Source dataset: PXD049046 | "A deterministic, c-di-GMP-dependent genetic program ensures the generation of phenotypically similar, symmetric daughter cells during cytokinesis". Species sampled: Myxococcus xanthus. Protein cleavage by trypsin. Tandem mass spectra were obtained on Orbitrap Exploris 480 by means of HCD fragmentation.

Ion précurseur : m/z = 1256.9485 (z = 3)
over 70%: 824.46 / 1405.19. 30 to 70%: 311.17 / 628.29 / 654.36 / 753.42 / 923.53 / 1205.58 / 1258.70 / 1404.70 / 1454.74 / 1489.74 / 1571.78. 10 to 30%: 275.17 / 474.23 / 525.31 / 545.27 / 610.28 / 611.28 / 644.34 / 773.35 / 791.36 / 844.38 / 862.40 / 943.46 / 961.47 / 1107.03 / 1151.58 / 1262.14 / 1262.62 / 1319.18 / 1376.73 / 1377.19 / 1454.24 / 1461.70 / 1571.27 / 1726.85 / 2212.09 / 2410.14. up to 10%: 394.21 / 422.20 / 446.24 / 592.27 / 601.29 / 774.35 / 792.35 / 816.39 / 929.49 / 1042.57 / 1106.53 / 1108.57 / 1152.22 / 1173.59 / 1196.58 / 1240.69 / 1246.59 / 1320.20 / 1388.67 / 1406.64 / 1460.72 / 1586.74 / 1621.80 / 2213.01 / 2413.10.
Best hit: TSEPNVYAVGDIIPTPMLAHMASAEC(triox)VVAVEHIAGK, 40%
Labelled peaks: y(3) = 275.17, internal PNV = 311.17, internal PNVY = 474.23, y(5) = 525.31, internal PNVYA = 545.27, b(6)-H2O = 610.28, b(6)-NH3 = 611.28, b(6) = 628.29, internal PNVYAV = 644.34, y(6) = 654.36, y(7) = 753.42, b(7)-H2O = 773.35, b(7)-NH3 = 774.35, b(7) = 791.36, y(8) = 824.46, b(8)-H2O = 844.38, b(8) = 862.40, y(9) = 923.53, b(9)-H2O = 943.46, b(9) = 961.47, y(21)²⁺ = 1106.53, y(21)²⁺ M+1 = 1107.03, y(11) = 1173.59, y(23)-H2O²⁺ = 1196.58, y(23)²⁺ = 1205.58, b(12) = 1246.59, y(24)²⁺ = 1262.14, y(27)²⁺ = 1404.70, y(27)²⁺ M+1 = 1405.19, y(28)²⁺ = 1454.24, y(28)²⁺ M+1 = 1454.74, y(14) = 1460.72, y(29)²⁺ = 1489.74, y(30)²⁺ = 1571.27, y(30)²⁺ M+1 = 1571.78, y(21) = 2212.09, y(23) = 2410.14